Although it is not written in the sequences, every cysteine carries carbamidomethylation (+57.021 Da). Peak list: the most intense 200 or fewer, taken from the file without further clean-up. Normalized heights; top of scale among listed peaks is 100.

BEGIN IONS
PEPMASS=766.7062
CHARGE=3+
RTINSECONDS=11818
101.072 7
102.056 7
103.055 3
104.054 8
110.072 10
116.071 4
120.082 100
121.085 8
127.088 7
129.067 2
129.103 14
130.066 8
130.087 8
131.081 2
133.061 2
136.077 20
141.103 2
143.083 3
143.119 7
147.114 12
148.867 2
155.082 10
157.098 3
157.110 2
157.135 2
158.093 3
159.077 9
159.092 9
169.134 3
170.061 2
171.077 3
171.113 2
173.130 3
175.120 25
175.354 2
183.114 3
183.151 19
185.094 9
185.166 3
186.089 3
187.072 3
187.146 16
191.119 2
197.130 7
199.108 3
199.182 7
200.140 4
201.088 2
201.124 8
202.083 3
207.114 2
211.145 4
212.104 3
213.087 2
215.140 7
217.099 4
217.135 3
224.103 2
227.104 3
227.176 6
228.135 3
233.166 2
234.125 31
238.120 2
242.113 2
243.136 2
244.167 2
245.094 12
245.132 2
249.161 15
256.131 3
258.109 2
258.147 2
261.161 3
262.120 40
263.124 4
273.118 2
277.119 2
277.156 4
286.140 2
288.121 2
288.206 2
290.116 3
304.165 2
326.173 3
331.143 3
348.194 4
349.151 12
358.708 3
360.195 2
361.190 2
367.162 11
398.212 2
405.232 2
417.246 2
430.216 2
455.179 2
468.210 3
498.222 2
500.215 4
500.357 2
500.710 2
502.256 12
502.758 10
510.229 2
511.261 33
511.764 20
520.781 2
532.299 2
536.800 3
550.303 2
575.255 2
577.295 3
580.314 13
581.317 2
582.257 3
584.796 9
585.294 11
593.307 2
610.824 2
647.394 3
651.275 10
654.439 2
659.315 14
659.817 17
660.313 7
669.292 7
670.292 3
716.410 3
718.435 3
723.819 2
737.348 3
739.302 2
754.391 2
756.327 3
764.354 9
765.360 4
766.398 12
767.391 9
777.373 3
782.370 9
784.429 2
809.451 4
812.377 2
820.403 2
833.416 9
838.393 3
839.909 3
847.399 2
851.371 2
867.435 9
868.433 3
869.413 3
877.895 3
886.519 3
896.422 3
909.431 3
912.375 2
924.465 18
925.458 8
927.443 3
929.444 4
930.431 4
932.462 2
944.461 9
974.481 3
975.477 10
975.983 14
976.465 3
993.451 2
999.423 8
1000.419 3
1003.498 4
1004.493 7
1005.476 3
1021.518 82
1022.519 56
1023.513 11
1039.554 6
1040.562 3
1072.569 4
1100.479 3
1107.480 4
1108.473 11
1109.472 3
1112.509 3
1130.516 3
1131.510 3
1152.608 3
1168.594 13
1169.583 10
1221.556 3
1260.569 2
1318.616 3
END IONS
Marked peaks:
  175.120 y1+ +R
  304.165 y2+ +E
  417.246 y3+ +L
  580.314 y4+ +Y
  867.435 y6+ +TW
  924.465 y7+ +G
  1021.518 y8+ +P
  511.261 y8++
  1168.594 y9+ +F
  584.796 y9++
  975.477 y17++
  262.120 b2+ +NF
  349.151 b3+ +S
  1130.516 b11+
  157.110 y1-H2O+
  158.093 y1-NH3+
  1003.498 y8-H2O+
  1004.493 y8-NH3+
  502.256 y8-H2O++
  869.413 y15-H2O++
  245.094 b2-NH3+
  331.143 b3-H2O+
  999.423 b10-H2O+
  1112.509 b11-H2O+
  1260.569 b12-NH3+
  234.125 a2+
  127.088 int(PG-CO)
  131.081 int(GT-CO)
  155.082 int(PG)
  157.098 int(SP-CO)
  159.077 int(GT)
  173.130 int(SL-CO)
  183.114 int(SL-H2O)
  185.094 int(SP)
  201.124 int(SL)
  202.083 int(NS)
  215.140 int(LE-CO)
  217.135 int(FP-CO)
  233.166 int(LF-CO)
  238.120 int(PGT-H2O)
  243.136 int(LE)
  245.132 int(FP)
  249.161 int(YL-CO)
  256.131 int(PGT)
  261.161 int(LF)
  277.156 int(YL)
  348.194 int(SLF)
  367.162 int(PPGD)
  468.210 int(PPGDT)
  582.257 int(PPGDTN)
  102.056 E immonium
  120.082 F immonium
  136.077 Y immonium
  159.092 W immonium
  121.085 F immonium M+1
  263.124 b2+ M+1
  502.758 y8-H2O++ M+1
  511.764 y8++ M+1
  581.317 y4+ M+1
  585.294 y9++ M+1
  868.433 y6+ M+1
  975.983 y17++ M+1
  1000.419 b10-H2O+ M+1
  1022.519 y8+ M+1
  1023.513 y8+ M+2
  1131.510 b11+ M+1
Ranked matches: {"NFSPPGDTNSLFPGTWYLER": 0.90}
Mods: none
Share of listed intensity explained: 59%
Taxon: Homo sapiens
Precursor neutral mass: 2297.097 Da
Residues the ladder does not order: N1-F2, P4-L11, T15-W16

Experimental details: In terms of species, the sample is from Homo sapiens. Sample details: method: Q Exactive, LC-MS/MS. Method used for fragmentation: HCD.